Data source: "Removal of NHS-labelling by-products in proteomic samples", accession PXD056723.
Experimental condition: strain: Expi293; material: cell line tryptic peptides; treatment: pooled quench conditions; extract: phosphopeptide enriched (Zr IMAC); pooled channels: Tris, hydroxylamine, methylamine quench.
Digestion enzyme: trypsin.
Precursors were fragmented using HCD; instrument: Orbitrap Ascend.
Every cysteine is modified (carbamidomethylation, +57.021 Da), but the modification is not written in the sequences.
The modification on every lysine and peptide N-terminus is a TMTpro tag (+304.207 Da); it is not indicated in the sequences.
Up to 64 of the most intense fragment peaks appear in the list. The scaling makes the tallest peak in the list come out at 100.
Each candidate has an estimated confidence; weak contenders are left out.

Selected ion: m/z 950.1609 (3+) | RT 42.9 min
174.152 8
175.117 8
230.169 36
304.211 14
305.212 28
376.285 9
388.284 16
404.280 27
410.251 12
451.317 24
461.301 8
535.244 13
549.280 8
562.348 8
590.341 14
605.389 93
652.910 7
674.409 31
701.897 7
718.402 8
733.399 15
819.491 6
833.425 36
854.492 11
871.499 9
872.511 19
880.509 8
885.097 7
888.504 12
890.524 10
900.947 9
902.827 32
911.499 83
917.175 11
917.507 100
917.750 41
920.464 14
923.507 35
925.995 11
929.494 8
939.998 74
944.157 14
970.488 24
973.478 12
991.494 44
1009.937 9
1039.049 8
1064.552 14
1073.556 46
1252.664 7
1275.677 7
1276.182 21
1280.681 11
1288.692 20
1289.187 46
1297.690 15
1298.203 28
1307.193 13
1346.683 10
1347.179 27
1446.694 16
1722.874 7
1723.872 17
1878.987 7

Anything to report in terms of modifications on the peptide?
Yes. Reportable: phosphorylation on S15.

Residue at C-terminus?
K, that is, lysine.

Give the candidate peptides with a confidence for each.
  VGEQDSAPTQEKPTS(+79.97)PGK, 0.99

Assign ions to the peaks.
- 451.317: y1
- 605.389: y3
- 970.488: y6
- 701.897: y7++
- 929.494: y11++
- 404.280: b1
- 461.301: b2
- 590.341: b3
- 718.402: b4
- 833.425: b5
- 920.464: b6
- 991.494: b7
- 1446.694: b11
- 1878.987: b12
- 939.998: b12++
- 1039.049: b14++
- 674.409: y4-H3PO4
- 872.511: y6-H3PO4
- 652.910: y7-H3PO4++
- 880.509: y11-H3PO4++
- 973.478: b7-H2O
- 1073.556: b15-H3PO4++
- 376.285: a1
- 562.348: a3
- 917.507: prec-H3PO4+++
- 944.157: prec-H2O+++
- 888.504: int PTQEK
- 305.212: cleaved tag

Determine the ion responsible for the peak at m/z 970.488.
Assignment for m/z 970.488: y6, i.e. the last 6 residues (PTSPGK), charge 1+.

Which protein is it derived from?
Sorbin and SH3 domain-containing protein 1 (SORBS1, Q9BX66, Homo sapiens), residues 336 to 353.